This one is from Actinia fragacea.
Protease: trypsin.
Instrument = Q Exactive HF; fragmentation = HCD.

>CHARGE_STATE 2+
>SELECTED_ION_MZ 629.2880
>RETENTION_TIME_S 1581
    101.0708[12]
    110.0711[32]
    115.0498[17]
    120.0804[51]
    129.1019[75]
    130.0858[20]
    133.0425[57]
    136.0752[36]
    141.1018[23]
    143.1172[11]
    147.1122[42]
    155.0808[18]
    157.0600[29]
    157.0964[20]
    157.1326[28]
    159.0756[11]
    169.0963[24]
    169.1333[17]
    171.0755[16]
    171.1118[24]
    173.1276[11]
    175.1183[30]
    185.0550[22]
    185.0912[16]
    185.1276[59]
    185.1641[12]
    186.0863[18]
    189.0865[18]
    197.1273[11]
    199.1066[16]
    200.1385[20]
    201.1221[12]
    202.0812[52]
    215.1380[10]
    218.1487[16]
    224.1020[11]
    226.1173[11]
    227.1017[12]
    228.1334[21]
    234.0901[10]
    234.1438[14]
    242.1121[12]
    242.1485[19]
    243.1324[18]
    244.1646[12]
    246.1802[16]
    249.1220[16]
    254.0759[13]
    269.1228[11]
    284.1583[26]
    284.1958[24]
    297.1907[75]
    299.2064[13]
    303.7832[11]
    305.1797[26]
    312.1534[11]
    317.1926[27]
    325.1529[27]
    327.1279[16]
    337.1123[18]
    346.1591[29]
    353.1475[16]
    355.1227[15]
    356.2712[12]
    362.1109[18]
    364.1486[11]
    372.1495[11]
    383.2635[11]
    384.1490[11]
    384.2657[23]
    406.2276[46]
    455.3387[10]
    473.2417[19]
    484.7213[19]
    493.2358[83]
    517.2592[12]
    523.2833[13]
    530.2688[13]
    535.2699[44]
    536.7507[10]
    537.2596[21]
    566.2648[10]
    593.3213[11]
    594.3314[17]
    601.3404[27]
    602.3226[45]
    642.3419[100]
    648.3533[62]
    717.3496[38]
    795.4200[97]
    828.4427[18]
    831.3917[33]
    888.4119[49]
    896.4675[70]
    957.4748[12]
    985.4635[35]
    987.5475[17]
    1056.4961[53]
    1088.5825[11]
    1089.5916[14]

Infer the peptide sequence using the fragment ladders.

Neutral precursor mass: 1256.561 Da, from m/z 629.2880 at charge 2+.

y ions in order from the C-terminus, measured from water plus a proton (19.018):
y1 147.1122: +128.0944 = K
y2 218.1487: +71.0365 = A
y3 305.1797: +87.0310 = S
y4 406.2276: +101.0479 = T
y5 535.2699: +129.0423 = E
y6 648.3533: +113.0834 = L/I
y7 795.4200: +147.0667 = F
y8 896.4675: +101.0475 = T
y9 1056.4961: +160.0286 = C(+57.02)
Mass difference, last y ion to MH+: 201.07 = possibly N + S (order not shown)

b ions: N-terminus first, starting mass one proton (1.007):
b2 202.0812: +201.0739 = possibly N + S (order not shown)
b3 362.1109: +160.0297 = C(+57.02)

From these steps alone: <gap 201.0739>C[+57.0215]TFLETSAK. Each L may be isoleucine.

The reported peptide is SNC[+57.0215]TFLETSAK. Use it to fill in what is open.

201.0739 Da is SN, whose residues add up to 201.075.
Its calculated mass is 1256.571 Da, and the precursor gives 1256.561.

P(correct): 99%
Annotated peaks:
y7: 795.4200
y1-H2O: 129.1019
y8: 896.4675
y6: 648.3533
C(cam) immonium: 133.0425
y9: 1056.4961
b2: 202.0812
F immonium: 120.0804
y4: 406.2276
y5: 535.2699
y1: 147.1122
y3: 305.1797
b2-NH3: 185.0550
y1-NH3: 130.0858
y2-H2O: 200.1385
b3: 362.1109
y2: 218.1487
y5-H2O: 517.2592
y2-NH3: 201.1221